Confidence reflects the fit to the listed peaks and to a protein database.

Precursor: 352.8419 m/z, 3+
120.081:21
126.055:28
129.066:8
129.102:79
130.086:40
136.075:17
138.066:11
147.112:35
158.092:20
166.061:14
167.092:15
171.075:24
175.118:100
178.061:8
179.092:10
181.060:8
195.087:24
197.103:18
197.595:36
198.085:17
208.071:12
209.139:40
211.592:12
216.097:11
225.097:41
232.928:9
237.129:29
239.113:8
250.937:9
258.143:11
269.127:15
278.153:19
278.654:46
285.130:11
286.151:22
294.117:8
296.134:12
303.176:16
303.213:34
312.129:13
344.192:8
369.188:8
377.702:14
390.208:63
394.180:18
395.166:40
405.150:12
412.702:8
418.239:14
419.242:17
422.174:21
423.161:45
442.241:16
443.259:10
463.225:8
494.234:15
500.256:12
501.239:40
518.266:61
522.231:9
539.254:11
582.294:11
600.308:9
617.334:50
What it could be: {"QSSHVQSQR": "99%"}
Modifications: none
Precursor mass error: -6.6 ppm
Intensity explained: 40%
Bonds covered: 7 of 8
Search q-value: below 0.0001
Source protein: Stomatin (Stom, P54116)
Position in protein: 6-14
Organism: Mus musculus
Neutral mass: 1055.504 Da
Matched peaks: 158.092 is y(1)-NH3 | 175.118 is y(1) | 198.085 is b(2)-H2O | 211.592 is b(4)-H2O^2+ | 216.097 is b(2) | 286.151 is y(2)-NH3 | 294.117 is int. SSH-H2O | 303.176 is y(2) | 312.129 is int. SSH | 369.188 is y(6)-NH3^2+ | 377.702 is y(6)^2+ | 390.208 is y(3) | 412.702 is y(7)-NH3^2+ | 422.174 is b(4)-H2O | 423.161 is b(4)-NH3 | 500.256 is y(4)-H2O | 501.239 is y(4)-NH3 | 518.266 is y(4) | 522.231 is b(5)-NH3 | 539.254 is b(5) | 600.308 is y(5)-NH3 | 617.334 is y(5)

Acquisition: The sample was taken from Mus musculus. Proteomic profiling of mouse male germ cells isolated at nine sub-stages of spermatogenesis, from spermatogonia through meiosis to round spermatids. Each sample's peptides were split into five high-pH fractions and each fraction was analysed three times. Digest: trypsin. Fragmentation was carried out by HCD, with Q Exactive HF as the instrument.